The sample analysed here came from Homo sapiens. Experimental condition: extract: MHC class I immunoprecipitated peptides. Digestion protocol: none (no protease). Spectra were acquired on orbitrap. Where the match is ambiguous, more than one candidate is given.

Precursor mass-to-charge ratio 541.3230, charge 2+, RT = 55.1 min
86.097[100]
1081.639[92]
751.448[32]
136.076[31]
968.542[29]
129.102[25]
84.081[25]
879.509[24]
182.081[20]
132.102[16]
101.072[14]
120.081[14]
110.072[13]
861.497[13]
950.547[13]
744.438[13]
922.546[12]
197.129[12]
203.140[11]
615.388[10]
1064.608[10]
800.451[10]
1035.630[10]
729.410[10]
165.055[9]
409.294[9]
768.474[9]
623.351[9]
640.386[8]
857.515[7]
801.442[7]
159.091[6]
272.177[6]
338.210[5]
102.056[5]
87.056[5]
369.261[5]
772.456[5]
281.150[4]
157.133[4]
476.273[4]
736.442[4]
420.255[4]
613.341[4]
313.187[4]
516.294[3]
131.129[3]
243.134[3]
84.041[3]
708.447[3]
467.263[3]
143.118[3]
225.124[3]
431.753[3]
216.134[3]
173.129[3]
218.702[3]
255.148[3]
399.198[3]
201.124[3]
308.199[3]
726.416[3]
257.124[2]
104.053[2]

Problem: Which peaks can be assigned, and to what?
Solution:
* 132.10 = y1 +I
* 203.14 = y2 +A
* 615.39 = y5 +RKQ
* 308.20 = y5^2
* 744.44 = y6 +E
* 857.52 = y7 +L
* 225.12 = b2 +(-17.03)-QL
* 338.21 = b3 +L
* 623.35 = b5 +ER
* 751.45 = b6 +K
* 879.51 = b7 +Q
* 950.55 = b8 +A
* 313.19 = y3-H2O
* 726.42 = y6-H2O
* 420.26 = y7-H2O^2
* 861.50 = b7-H2O
* 467.26 = b8-NH3^2
* 197.13 = a2
* 922.55 = a8
* 1081.64 = precursor
* 84.08 = K-NH3 immonium
* 86.10 = L/I immonium
* 101.07 = Q immonium
* 102.06 = E immonium

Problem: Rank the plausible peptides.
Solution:
1) (-17.03)-QLLERKQAI (99%)

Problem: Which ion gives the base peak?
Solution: The signal at m/z 86.097 corresponds to L/I immonium, namely the immonium ion of leucine or isoleucine.

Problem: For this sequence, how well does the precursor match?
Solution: Calculation gives m/z 541.3218, hence an error of +2.1 ppm.

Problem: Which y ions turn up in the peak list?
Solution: y1, y2, y5, y6 and y7.